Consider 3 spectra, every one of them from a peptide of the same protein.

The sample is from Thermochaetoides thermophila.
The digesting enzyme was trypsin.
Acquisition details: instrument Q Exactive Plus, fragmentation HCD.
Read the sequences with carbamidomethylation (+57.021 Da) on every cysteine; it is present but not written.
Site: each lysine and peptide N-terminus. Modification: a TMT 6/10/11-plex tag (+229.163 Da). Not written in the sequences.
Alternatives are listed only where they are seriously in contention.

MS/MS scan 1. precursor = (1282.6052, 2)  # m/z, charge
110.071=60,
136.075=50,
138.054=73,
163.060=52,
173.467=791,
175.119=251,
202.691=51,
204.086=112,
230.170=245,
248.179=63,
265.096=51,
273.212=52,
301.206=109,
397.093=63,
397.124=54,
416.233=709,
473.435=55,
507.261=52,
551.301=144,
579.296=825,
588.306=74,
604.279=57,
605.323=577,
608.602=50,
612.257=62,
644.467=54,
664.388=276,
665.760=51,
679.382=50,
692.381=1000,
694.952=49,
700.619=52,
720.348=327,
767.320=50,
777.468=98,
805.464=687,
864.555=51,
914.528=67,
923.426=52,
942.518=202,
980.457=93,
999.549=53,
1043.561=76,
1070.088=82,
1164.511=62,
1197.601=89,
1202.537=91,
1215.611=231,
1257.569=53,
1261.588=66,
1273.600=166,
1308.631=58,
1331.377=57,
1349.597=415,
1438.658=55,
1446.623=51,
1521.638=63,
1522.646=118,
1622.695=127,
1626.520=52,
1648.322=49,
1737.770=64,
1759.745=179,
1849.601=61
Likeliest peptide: ADYIIHTGDFGFYDDTSLER (0.99)
Fragment ions:
110.071=60 [Imm-H],
136.075=50 [Imm-Y],
138.054=73 [unassigned],
163.060=52 [unassigned],
173.467=791 [unassigned],
175.119=251 [y1],
202.691=51 [unassigned],
204.086=112 [unassigned],
230.170=245 [cleaved tag],
248.179=63 [unassigned],
265.096=51 [unassigned],
273.212=52 [a1],
301.206=109 [b1],
397.093=63 [unassigned],
397.124=54 [unassigned],
416.233=709 [b2],
473.435=55 [unassigned],
507.261=52 [unassigned],
551.301=144 [a3],
579.296=825 [b3],
588.306=74 [y5-17],
604.279=57 [unassigned],
605.323=577 [y5],
608.602=50 [unassigned],
612.257=62 [unassigned],
644.467=54 [unassigned],
664.388=276 [a4],
665.760=51 [unassigned],
679.382=50 [unassigned],
692.381=1000 [b4],
694.952=49 [unassigned],
700.619=52 [unassigned],
720.348=327 [y6],
767.320=50 [unassigned],
777.468=98 [a5],
805.464=687 [b5],
864.555=51 [unassigned],
914.528=67 [a6],
923.426=52 [unassigned],
942.518=202 [b6],
980.457=93 [b15^2+],
999.549=53 [unassigned],
1043.561=76 [b7],
1070.088=82 [unassigned],
1164.511=62 [unassigned],
1197.601=89 [b9-18],
1202.537=91 [y10],
1215.611=231 [b9],
1257.569=53 [unassigned],
1261.588=66 [unassigned],
1273.600=166 [p-18^2+],
1308.631=58 [unassigned],
1331.377=57 [unassigned],
1349.597=415 [y11],
1438.658=55 [unassigned],
1446.623=51 [y12-18],
1521.638=63 [y13],
1522.646=118 [unassigned],
1622.695=127 [y14],
1626.520=52 [unassigned],
1648.322=49 [unassigned],
1737.770=64 [unassigned],
1759.745=179 [y15],
1849.601=61 [unassigned]

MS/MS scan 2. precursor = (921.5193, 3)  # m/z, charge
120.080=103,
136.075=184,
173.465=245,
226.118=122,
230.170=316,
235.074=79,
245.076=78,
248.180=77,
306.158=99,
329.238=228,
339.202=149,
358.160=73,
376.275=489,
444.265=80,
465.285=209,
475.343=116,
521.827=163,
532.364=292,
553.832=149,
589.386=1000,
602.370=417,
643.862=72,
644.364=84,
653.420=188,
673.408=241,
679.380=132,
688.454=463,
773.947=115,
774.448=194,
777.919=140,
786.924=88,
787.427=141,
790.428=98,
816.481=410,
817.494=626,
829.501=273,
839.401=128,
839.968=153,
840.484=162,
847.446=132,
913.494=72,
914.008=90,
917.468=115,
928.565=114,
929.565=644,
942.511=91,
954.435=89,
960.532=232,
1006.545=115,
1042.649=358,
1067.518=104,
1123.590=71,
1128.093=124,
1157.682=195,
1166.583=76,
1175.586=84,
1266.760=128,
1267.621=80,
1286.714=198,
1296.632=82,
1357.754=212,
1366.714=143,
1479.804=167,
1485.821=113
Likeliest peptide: VPNLYIIDEAQSM(ox)LLEVGGVK (0.99)
Fragment ions:
120.080=103 [unassigned],
136.075=184 [Imm-Y],
173.465=245 [unassigned],
226.118=122 [unassigned],
230.170=316 [cleaved tag],
235.074=79 [internal-SM(ox)],
245.076=78 [internal-DE],
248.180=77 [unassigned],
306.158=99 [unassigned],
329.238=228 [b1],
339.202=149 [unassigned],
358.160=73 [internal-IDE],
376.275=489 [y1],
444.265=80 [unassigned],
465.285=209 [unassigned],
475.343=116 [y2],
521.827=163 [unassigned],
532.364=292 [y3],
553.832=149 [unassigned],
589.386=1000 [y4],
602.370=417 [unassigned],
643.862=72 [unassigned],
644.364=84 [unassigned],
653.420=188 [b4],
673.408=241 [unassigned],
679.380=132 [unassigned],
688.454=463 [y5],
773.947=115 [unassigned],
774.448=194 [unassigned],
777.919=140 [unassigned],
786.924=88 [unassigned],
787.427=141 [unassigned],
790.428=98 [unassigned],
816.481=410 [b5],
817.494=626 [y6],
829.501=273 [unassigned],
839.401=128 [unassigned],
839.968=153 [unassigned],
840.484=162 [unassigned],
847.446=132 [unassigned],
913.494=72 [unassigned],
914.008=90 [unassigned],
917.468=115 [unassigned],
928.565=114 [unassigned],
929.565=644 [b6],
942.511=91 [unassigned],
954.435=89 [unassigned],
960.532=232 [unassigned],
1006.545=115 [unassigned],
1042.649=358 [b7],
1067.518=104 [unassigned],
1123.590=71 [unassigned],
1128.093=124 [unassigned],
1157.682=195 [b8],
1166.583=76 [unassigned],
1175.586=84 [unassigned],
1266.760=128 [unassigned],
1267.621=80 [unassigned],
1286.714=198 [b9],
1296.632=82 [unassigned],
1357.754=212 [b10],
1366.714=143 [unassigned],
1479.804=167 [unassigned],
1485.821=113 [b11]

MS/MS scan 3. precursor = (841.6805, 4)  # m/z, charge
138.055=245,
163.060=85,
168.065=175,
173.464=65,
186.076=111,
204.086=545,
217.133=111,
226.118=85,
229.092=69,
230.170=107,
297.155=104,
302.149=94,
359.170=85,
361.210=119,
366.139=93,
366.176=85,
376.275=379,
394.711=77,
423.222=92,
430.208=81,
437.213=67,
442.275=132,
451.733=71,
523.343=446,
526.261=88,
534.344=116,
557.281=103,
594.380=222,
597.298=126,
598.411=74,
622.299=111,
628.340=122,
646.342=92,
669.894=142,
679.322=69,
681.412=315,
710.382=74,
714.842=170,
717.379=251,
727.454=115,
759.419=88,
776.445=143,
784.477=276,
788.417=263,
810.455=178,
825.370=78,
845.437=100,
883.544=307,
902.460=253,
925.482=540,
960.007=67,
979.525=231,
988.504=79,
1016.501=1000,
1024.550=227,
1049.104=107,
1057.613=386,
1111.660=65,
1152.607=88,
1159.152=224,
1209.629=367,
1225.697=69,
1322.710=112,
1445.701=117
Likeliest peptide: MPSTAAGGNPFGGAPAGASAAALGQVDESAFK (0.99)
Fragment ions:
138.055=245 [unassigned],
163.060=85 [unassigned],
168.065=175 [unassigned],
173.464=65 [unassigned],
186.076=111 [unassigned],
204.086=545 [unassigned],
217.133=111 [unassigned],
226.118=85 [internal-GAP],
229.092=69 [internal-GGN],
230.170=107 [cleaved tag],
297.155=104 [internal-GAPA],
302.149=94 [internal-PFG],
359.170=85 [internal-NPF],
361.210=119 [b1],
366.139=93 [unassigned],
366.176=85 [unassigned],
376.275=379 [y1],
394.711=77 [unassigned],
423.222=92 [unassigned],
430.208=81 [internal-PFGGA],
437.213=67 [unassigned],
442.275=132 [unassigned],
451.733=71 [unassigned],
523.343=446 [y2],
526.261=88 [unassigned],
534.344=116 [unassigned],
557.281=103 [unassigned],
594.380=222 [y3],
597.298=126 [unassigned],
598.411=74 [unassigned],
622.299=111 [unassigned],
628.340=122 [unassigned],
646.342=92 [b4],
669.894=142 [unassigned],
679.322=69 [unassigned],
681.412=315 [y4],
710.382=74 [unassigned],
714.842=170 [unassigned],
717.379=251 [b5],
727.454=115 [unassigned],
759.419=88 [unassigned],
776.445=143 [unassigned],
784.477=276 [unassigned],
788.417=263 [b6],
810.455=178 [y5],
825.370=78 [unassigned],
845.437=100 [b7],
883.544=307 [unassigned],
902.460=253 [b8],
925.482=540 [y6],
960.007=67 [y18^2+],
979.525=231 [unassigned],
988.504=79 [a9],
1016.501=1000 [b9],
1024.550=227 [y7],
1049.104=107 [unassigned],
1057.613=386 [unassigned],
1111.660=65 [unassigned],
1152.607=88 [y8],
1159.152=224 [unassigned],
1209.629=367 [y9],
1225.697=69 [unassigned],
1322.710=112 [y10],
1445.701=117 [b14]

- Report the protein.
  DUF2433 domain-containing protein (CTHT_0043510, G0S8V0, Chaetomium thermophilum).

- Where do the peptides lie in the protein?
  ADYIIHTGDFGFYDDTSLER (167-186), VPNLYIIDEAQSMLLEVGGVK (269-289), MPSTAAGGNPFGGAPAGASAAALGQVDESAFK (442-473).

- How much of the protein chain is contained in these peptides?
  Coverage: 73 of 803 residues, 9%.